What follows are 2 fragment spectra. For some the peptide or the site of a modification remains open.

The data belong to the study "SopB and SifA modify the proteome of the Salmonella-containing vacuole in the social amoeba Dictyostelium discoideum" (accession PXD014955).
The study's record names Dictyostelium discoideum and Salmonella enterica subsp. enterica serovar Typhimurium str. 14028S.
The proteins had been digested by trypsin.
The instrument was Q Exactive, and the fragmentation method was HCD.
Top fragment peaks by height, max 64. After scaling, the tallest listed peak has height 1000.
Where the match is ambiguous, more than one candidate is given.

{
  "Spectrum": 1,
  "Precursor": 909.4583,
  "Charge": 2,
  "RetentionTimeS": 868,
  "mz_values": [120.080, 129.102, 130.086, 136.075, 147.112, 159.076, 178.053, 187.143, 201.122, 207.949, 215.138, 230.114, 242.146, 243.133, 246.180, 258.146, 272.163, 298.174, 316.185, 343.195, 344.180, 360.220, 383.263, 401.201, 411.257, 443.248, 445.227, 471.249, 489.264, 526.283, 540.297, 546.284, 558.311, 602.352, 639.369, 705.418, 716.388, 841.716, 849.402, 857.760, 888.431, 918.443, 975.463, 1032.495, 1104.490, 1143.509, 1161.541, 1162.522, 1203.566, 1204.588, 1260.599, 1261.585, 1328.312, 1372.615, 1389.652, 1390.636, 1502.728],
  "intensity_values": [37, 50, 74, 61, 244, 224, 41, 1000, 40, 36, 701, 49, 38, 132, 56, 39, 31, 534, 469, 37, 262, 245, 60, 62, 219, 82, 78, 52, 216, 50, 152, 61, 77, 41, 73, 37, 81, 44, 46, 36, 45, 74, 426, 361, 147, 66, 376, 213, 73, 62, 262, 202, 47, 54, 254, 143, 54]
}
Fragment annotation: y1 = 147.112, y2 = 246.180, y3 = 360.220, y4 = 489.264, y5 = 602.352, y6 = 716.388, y7 = 888.431, y8 = 975.463, y9 = 1032.495, y10 = 1161.541, y11 = 1260.599, y12 = 1389.652, y13 = 1502.728, b2 = 215.138, b3 = 316.185, b5 = 558.311, y1-H2O = 129.102, y1-NH3 = 130.086, y3-NH3 = 343.195, y4-H2O = 471.249, y10-H2O = 1143.509, y12-NH3 = 1372.615, b3-H2O = 298.174, b4-H2O = 411.257, b5-H2O = 540.297, b6-H2O = 639.369, a2 = 187.143, int LE = 243.133, int TLE = 344.180, int TLEV = 443.248
ID: TITLEVEGSD[Carbamidomethyl]NIENVK [0.75]; else TITLEVE[Carbamidomethyl]GSDNIENVK [0.15]
These differ only in where the modification sits.
Measured neutral mass: 1816.902 Da

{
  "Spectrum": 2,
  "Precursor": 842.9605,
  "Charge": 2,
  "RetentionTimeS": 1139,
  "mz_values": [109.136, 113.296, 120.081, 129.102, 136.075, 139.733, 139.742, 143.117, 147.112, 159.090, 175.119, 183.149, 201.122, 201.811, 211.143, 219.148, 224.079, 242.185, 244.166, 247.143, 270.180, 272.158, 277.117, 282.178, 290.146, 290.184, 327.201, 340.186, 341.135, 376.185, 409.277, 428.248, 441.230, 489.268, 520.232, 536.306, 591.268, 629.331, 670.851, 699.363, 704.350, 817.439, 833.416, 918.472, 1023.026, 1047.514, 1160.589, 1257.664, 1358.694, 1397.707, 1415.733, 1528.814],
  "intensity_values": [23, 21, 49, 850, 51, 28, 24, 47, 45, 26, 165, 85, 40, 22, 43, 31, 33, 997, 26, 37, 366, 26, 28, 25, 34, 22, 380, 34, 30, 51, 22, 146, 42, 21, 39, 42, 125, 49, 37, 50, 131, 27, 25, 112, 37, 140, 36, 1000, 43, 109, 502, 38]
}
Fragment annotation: y1 = 175.119, y2 = 290.146, y4 = 520.232, y5 = 591.268, y6 = 704.350, y7 = 817.439, y8 = 918.472, y9 = 1047.514, y11 = 1257.664, y11++ = 629.331, y12 = 1358.694, y13 = 1415.733, y14 = 1528.814, b2 = 270.180, b3 = 327.201, b4 = 428.248, y12-H2O++ = 670.851, y13-H2O = 1397.707, y13-H2O++ = 699.363, a1 = 129.102, a2 = 242.185, int PI-CO = 183.149, int PI = 211.143, int LGT = 272.158, int PIE = 340.186, int TPIE = 441.230
ID: [Carbamidomethyl]-VLGTPIETIIATEDR [0.80]
Measured neutral mass: 1683.906 Da